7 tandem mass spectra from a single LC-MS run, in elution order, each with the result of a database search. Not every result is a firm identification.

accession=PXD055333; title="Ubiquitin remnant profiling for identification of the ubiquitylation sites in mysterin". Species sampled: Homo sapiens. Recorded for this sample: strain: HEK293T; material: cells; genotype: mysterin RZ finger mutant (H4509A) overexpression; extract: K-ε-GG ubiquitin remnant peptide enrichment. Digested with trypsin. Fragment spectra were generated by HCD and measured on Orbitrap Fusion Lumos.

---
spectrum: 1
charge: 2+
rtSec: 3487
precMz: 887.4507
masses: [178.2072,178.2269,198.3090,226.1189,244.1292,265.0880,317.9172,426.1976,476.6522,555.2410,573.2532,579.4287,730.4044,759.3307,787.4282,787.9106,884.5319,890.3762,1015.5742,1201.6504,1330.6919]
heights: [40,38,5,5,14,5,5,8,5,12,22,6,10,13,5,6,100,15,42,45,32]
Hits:
1. AEDKEWMPVTK[GG]LGR (prob. 90%)
Marked peaks: {"int. DK": 244.1292, "b4-18": 426.1976, "b5-18": 555.2410, "b5": 573.2532, "b6": 759.3307, "y7": 884.5319, "b7": 890.3762, "y8": 1015.5742, "y9": 1201.6504, "y10": 1330.6919}

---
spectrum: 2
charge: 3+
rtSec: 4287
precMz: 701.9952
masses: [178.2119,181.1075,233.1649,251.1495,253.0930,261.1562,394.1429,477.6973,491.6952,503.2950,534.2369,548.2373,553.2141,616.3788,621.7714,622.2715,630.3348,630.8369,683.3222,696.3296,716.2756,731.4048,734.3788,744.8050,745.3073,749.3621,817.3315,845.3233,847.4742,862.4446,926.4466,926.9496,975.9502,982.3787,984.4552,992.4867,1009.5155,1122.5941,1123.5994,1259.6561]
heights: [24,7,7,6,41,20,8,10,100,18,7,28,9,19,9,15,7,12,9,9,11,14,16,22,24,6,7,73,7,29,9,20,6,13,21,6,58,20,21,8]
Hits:
1. HDWNYEHLFMDIK[GG]NK (prob. 95%)
Marked peaks: {"int. HL": 251.1495, "b2": 253.0930, "y2": 261.1562, "int. FMD": 394.1429, "b7^2+": 491.6952, "y3": 503.2950, "b8^2+": 548.2373, "b4": 553.2141, "y4": 616.3788, "b9^2+": 621.7714, "y9^2+": 630.3348, "b5": 716.2756, "y5": 731.4048, "b11^2+": 744.8050, "b11^2+ 13C": 745.3073, "a6": 817.3315, "b6": 845.3233, "y6": 862.4446, "y13^2+": 926.4466, "b7": 982.3787, "y7-17": 992.4867, "y7": 1009.5155, "y8": 1122.5941, "y8 13C": 1123.5994, "y9": 1259.6561}

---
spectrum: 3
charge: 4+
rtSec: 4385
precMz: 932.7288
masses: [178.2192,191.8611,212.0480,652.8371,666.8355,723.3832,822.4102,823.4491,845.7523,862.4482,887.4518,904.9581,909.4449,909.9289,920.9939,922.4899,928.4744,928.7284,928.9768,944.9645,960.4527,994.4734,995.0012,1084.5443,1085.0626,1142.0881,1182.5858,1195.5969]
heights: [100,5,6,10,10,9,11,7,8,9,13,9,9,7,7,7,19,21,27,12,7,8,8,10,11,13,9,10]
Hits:
1. LAAQENRPVTDHLDEQAVQGLK[GG]QIHQQLYDR (prob. 60%)
Marked peaks: {"b12^2+": 666.8355, "b13^2+": 723.3832, "y6": 822.4102, "b8-18": 862.4482, "b16^2+": 909.4449, "precursor-17^4+": 928.4744, "precursor-17^4+ 13C": 928.7284, "precursor-17^4+ 13C2": 928.9768, "b17^2+": 944.9645, "y17^2+": 1084.5443, "y18^2+": 1142.0881, "y9-18": 1182.5858, "b11": 1195.5969}

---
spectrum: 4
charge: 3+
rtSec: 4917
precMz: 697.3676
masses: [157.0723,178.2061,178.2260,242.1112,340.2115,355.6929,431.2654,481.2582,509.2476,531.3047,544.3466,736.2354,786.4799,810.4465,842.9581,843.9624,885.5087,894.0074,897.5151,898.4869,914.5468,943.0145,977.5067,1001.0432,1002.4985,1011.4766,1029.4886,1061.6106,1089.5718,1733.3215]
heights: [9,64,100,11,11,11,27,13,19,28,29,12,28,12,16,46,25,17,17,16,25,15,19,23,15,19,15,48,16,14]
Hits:
1. EATQPEPIYAESTKRK[GG]K (prob. 30%)
2. EATQPEPIYAESTK[GG]RKK (prob. 25%)
The site of the modification is ambiguous.
Marked peaks for the first candidate: {"y6^2+": 431.2654, "y8^2+": 531.3047, "b9-18": 1011.4766, "b9": 1029.4886, "y8": 1061.6106}

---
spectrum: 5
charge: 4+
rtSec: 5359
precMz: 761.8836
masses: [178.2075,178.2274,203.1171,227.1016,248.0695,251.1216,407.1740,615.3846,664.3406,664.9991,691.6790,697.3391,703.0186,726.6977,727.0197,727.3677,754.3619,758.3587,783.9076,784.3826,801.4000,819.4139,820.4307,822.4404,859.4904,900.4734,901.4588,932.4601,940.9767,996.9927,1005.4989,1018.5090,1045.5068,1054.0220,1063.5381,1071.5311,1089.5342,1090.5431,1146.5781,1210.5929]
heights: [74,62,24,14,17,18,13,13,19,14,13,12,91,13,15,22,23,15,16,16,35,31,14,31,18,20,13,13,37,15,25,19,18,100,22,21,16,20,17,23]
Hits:
1. FMQTFVLAPEGSVANK[GG]FYVHNDIFR (prob. 99%)
Marked peaks: {"int. PE": 227.1016, "a2": 251.1216, "b3": 407.1740, "y5": 664.3406, "y17^3+": 703.0186, "y18^3+": 726.6977, "b6": 754.3619, "y11^2+": 783.9076, "y6-17": 784.3826, "y6": 801.4000, "y12^2+": 819.4139, "y7": 900.4734, "y15-17^2+": 932.4601, "y15^2+": 940.9767, "y16-17^2+": 996.9927, "y16^2+": 1005.4989, "b9-17": 1018.5090, "y8-18": 1045.5068, "y17^2+": 1054.0220, "y8": 1063.5381, "y18^2+": 1089.5342, "b10-18": 1146.5781, "y9": 1210.5929}

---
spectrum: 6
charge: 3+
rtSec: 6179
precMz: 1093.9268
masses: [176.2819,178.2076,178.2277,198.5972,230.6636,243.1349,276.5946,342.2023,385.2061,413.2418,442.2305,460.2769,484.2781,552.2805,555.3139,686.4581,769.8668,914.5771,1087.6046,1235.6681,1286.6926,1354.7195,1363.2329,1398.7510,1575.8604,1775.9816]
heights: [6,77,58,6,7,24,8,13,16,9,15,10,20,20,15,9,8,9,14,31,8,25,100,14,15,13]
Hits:
1. LEVAAAPGTPAQPVAMSLSADK[GG]FQVLLAELK (prob. 85%)
Marked peaks: {"b2": 243.1349, "b3": 342.2023, "b4": 413.2418, "y4": 460.2769, "b5": 484.2781, "int. PGTPAQ": 552.2805, "b6": 555.3139, "y6": 686.4581, "y19^2+": 1087.6046, "y22^2+": 1235.6681, "y25-17^2+": 1354.7195, "y25^2+": 1363.2329, "y26^2+": 1398.7510, "y13": 1575.8604, "y15": 1775.9816}

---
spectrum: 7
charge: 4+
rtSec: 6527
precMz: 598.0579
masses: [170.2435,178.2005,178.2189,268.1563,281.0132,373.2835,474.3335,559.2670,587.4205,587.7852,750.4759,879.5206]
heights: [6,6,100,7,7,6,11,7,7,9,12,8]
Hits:
1. YSFHDVK[GG]DYIQEYLTLLK (prob. 90%)
Marked peaks: {"y3": 373.2835, "y4": 474.3335, "y5": 587.4205, "y6": 750.4759, "y7": 879.5206}